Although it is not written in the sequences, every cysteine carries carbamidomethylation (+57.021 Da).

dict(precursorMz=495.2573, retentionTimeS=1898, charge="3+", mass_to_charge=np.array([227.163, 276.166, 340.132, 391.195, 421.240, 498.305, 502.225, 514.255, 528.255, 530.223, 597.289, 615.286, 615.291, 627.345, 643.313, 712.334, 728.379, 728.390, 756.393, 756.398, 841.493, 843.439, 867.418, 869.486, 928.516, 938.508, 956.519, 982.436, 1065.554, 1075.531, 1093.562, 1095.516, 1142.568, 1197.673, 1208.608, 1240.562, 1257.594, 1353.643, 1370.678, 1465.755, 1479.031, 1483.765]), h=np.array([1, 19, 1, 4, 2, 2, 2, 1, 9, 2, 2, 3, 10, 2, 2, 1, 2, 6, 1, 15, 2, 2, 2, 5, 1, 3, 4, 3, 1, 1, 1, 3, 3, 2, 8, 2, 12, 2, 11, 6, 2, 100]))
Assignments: 276.166 is y2 +TR, 391.195 is y3 +D, 528.255 is y4 +H, 615.286 is y5 +S, 728.379 is y6 +I, 1142.568 is y9 +REE, 1257.594 is y10 +D, 1370.678 is y11 +I, 498.305 is b4, 627.345 is b5 +E, 756.393 is b6 +E, 869.486 is b7 +I, 956.519 is b8 +S, 1093.562 is b9 +H, 1208.608 is b10 +D, 597.289 is y5-H2O, 1240.562 is y10-NH3, 1353.643 is y11-NH3, 938.508 is b8-H2O, 928.516 is a8, 1483.765 is precursor, 530.223 is int(DREE)
Top candidate: LIDREEISHDTR (confident)
Modifications: none; Formula: C61H102N20O23; Calculated mass: 1482.7427 Da; Precursor mass error: +5.0 ppm; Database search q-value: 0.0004; Neutral mass: 1482.750 Da; Stretches of unproven order: T11-R12

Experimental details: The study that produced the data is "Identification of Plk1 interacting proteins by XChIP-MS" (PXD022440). Taxon: Xenopus laevis. The study asks which chromatin-bound and nuclear proteins interact with Polo-like kinase 1 during unperturbed DNA replication in Xenopus egg extracts. Sperm nuclei replicated in extract for 15 or 60 minutes were cross-linked, their chromatin was sheared, and it was immunoprecipitated with anti-Plk1 or pre-immune control serum before shotgun proteomics. Sample conditions: material: chromatin immunoprecipitate from sperm nuclei replicated in egg extract; extract: formaldehyde cross-linked chromatin immunoprecipitation, in-gel tryptic digest. The digest was prepared with trypsin. The experiment used TripleTOF 4600 as its mass spectrometer.